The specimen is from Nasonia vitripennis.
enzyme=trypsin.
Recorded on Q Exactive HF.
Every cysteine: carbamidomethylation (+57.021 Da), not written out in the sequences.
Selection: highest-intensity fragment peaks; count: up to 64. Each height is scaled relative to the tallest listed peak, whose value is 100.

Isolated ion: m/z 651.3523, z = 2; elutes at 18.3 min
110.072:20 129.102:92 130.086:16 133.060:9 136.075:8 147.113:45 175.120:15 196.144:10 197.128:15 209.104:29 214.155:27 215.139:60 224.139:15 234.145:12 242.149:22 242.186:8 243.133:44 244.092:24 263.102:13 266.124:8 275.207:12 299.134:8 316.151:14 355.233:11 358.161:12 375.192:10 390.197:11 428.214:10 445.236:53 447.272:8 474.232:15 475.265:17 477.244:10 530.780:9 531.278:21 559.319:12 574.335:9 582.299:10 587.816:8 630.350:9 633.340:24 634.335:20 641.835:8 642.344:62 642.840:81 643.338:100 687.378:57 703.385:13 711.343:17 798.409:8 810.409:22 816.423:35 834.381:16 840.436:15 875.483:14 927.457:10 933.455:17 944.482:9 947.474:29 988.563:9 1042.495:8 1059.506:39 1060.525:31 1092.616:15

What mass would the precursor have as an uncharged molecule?
The expression (m/z − 1.00728) × 2 evaluates to 1300.690 Da.

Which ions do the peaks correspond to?
y1 +K at 147.113, y2 +S at 234.145, y4 +PN at 445.236, y5 +H at 582.299, y6 +E at 711.343, y7 +V at 810.409, y8 +H at 947.474, y9 2+ +L at 530.780, b2 +QL at 242.149, b3 +L at 355.233, y1-H2O at 129.102, y1-NH3 at 130.086, y4-NH3 at 428.214, b2-H2O at 224.139, b4-NH3 at 475.265, b5-NH3 at 574.335, b7-NH3 at 840.436, a2 at 214.155, prec-H2O 2+ at 642.344, prec-NH3 2+ at 642.840, int(PNS) at 299.134, imm H at 110.072, prec-NH3 2+ isotope at 643.338

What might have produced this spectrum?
{"QLLHVEHPNSK": "99%"}

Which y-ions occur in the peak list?
y1, y2, y4, y5, y6, y7, y8 and y9.